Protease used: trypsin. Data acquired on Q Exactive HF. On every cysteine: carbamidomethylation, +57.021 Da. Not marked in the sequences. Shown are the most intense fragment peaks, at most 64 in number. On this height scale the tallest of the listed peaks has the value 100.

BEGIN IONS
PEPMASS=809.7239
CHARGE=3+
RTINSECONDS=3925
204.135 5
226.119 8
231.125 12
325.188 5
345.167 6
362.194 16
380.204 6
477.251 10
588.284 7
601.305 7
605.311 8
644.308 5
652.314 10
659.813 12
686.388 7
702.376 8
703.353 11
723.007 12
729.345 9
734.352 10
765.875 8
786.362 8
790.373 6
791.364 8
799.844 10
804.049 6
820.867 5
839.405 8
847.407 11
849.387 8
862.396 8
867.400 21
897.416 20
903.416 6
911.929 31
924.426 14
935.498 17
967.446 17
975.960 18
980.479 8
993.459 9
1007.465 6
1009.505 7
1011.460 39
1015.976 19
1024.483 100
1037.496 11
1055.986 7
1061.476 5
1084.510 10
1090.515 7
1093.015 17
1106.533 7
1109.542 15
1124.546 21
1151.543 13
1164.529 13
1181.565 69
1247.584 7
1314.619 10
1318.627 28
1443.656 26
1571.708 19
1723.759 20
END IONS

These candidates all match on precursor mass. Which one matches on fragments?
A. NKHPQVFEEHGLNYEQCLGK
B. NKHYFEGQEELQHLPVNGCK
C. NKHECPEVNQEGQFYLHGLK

A; NKHPQVFEEHGLNYEQCLGK.

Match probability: 0.99
Identified fragments: y2 at 204.135, b2-NH3 at 226.119, int. PQV at 325.188, b3-H2O at 362.194, b3 at 380.204, b4 at 477.251, b5-NH3 at 588.284, b5 at 605.311, b11++ at 652.314, y11++ at 659.813, y6 at 734.352, b13++ at 765.875, p-NH3+++ at 804.049, b14++ at 847.407, y14++ at 862.396, y7 at 897.416, b15-NH3++ at 903.416, b15++ at 911.929, b16-NH3++ at 967.446, b16++ at 975.960, y8-H2O at 993.459, y8 at 1011.460, y17-NH3++ at 1015.976, y17++ at 1024.483, b17++ at 1055.986, y18-NH3++ at 1084.510, y18++ at 1093.015, y9-H2O at 1106.533, b9 at 1109.542, y9 at 1124.546, y10-NH3 at 1164.529, y10 at 1181.565, y11 at 1318.627, y14 at 1723.759